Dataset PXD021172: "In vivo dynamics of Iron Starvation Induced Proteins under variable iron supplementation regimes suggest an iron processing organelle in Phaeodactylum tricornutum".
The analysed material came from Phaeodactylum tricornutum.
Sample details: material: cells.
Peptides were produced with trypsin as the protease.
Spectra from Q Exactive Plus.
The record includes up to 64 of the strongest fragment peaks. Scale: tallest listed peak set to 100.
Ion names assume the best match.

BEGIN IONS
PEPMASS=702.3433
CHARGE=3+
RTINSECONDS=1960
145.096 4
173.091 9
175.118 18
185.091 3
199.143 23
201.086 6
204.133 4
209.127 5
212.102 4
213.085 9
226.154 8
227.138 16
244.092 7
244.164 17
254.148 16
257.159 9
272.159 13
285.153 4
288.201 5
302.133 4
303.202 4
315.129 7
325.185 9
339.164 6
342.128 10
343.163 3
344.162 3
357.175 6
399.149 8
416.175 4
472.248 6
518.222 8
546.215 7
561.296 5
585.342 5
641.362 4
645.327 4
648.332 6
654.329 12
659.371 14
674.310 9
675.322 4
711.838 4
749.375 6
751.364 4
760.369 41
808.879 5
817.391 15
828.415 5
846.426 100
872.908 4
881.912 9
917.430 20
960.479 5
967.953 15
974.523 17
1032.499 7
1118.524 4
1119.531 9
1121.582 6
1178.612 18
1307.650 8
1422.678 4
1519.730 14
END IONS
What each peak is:
internal-TA-CO: 145.10
internal-TA: 173.09
y1: 175.12
internal-PD-CO: 185.09
internal-AE: 201.09
y3(2+): 209.13
internal-NP: 212.10
internal-PD: 213.09
internal-KP: 226.15
internal-EN: 244.09
a2: 244.16
b2-H2O: 254.15
b2: 272.16
internal-TAE: 302.13
internal-AEN: 315.13
b3-H2O: 325.19
internal-PDE: 342.13
internal-PDEG: 399.15
internal-TAEN: 416.18
internal-PDEGF: 546.22
y5: 561.30
y12-H2O(2+): 645.33
y6: 648.33
y12(2+): 654.33
internal-PDEGFK: 674.31
y13(2+): 711.84
y7: 749.38
y14-H2O(2+): 751.36
y14(2+): 760.37
y15-NH3(2+): 808.88
y15(2+): 817.39
y8-H2O: 828.42
y8: 846.43
y16-H2O(2+): 872.91
y16(2+): 881.91
y17(2+): 917.43
y18(2+): 967.95
y9: 974.52
y10: 1121.58
y11: 1178.61
y12: 1307.65
y13: 1422.68
y14: 1519.73
Proposed sequence: [+57.0215]-ITAENPDEGFKPTSGSIER [medium, 80%]; else something else [very low, 20%]